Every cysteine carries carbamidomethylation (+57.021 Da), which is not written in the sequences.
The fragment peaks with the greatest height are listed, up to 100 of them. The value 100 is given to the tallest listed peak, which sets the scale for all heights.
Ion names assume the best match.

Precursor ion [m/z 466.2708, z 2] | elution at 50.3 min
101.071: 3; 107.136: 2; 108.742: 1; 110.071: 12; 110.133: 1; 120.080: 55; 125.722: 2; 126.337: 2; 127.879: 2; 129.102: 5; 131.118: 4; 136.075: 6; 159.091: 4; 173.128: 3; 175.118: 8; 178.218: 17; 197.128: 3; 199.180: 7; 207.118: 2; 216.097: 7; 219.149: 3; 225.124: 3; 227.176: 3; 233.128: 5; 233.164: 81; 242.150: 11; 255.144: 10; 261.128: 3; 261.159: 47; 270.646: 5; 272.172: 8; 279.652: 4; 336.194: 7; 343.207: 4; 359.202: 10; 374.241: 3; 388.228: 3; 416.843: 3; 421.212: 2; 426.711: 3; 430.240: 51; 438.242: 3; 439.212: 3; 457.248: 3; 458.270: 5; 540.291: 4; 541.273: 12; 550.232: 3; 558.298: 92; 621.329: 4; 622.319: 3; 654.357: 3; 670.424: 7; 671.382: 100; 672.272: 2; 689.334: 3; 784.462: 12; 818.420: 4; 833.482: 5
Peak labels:
imm Q: 101.071
imm F: 120.080
y1: 175.118
internal-LI-CO: 199.180
internal-LI: 227.176
a2: 233.164
internal-IQ: 242.150
y2-NH3: 255.144
b2: 261.159
y5-H2O++: 270.646
y2: 272.172
y5++: 279.652
y6++: 336.194
y3: 359.202
b3: 374.241
y4: 430.240
y5-H2O: 540.291
y5-NH3: 541.273
y5: 558.298
y6-NH3: 654.357
y6: 671.382
y7: 784.462
Assignment: FLIQASPR, probability 99%
Theoretical neutral mass: 930.5287 Da | Precursor mass error: -1.8 ppm | Intensity explained: 79% | Cleavages seen: 7 of 7 | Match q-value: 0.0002 | From protein: Ras-related protein Rab-7a (RAB7A, P51149) | Order taken from the database: none

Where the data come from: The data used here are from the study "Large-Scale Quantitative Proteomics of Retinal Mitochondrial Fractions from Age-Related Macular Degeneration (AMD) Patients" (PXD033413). This sample is of Homo sapiens origin. Sample details: material: retinal pigment epithelium, organelle-enriched fraction; clinical group: early AMD (Minnesota Grading System stage 2). Proteins were proteolysed with trypsin. Spectrometer: Orbitrap Fusion Lumos.